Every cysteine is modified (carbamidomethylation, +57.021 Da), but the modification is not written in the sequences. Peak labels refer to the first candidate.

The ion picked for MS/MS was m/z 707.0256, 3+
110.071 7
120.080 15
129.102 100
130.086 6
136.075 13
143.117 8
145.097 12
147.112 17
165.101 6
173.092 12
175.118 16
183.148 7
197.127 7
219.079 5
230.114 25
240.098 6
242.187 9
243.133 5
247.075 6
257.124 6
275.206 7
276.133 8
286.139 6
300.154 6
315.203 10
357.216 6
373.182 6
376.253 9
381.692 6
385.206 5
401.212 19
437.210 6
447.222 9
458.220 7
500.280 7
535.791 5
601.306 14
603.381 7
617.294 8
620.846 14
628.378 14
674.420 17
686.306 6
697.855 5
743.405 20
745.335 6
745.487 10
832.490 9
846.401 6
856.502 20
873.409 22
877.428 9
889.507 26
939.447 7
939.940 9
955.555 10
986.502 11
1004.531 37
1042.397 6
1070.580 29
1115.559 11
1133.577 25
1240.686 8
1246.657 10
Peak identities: 147.112 (y1) | 275.206 (y2) | 376.253 (y3) | 603.381 (y5) | 674.420 (y6) | 832.490 (y8) | 889.507 (y9) | 1004.531 (y10) | 1133.577 (y11) | 1246.657 (y12) | 939.447 (y17++) | 242.187 (b2) | 357.216 (b3) | 617.294 (b5) | 373.182 (b6++) | 873.409 (b7) | 437.210 (b7++) | 986.502 (b8) | 129.102 (y1-H2O) | 130.086 (y1-NH3) | 230.114 (internal SAA) | 257.124 (internal AAN)
Proposed sequence: LKDMEQQLEDGSAANLTKK [99%]
PTMs: none; Elemental formula: C88H151N25O33S; Share of listed intensity explained: 48%; Bond coverage: 14 of 18

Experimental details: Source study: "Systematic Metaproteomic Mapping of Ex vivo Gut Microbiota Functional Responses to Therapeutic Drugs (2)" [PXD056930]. Ex vivo fecal microbiota cultured with drugs; proteins trypsin-digested; label-free nanoLC-MS/MS on C18 tip column, 1 h gradient, Orbitrap Exploris 480, DDA top-15 HCD. Conditions of this sample: organism: human gut metagenome; material: feces (ex vivo cultured gut microbiota). The digestion used trypsin. Mass spectrometer: Orbitrap Exploris 480. Fragmentation method: HCD.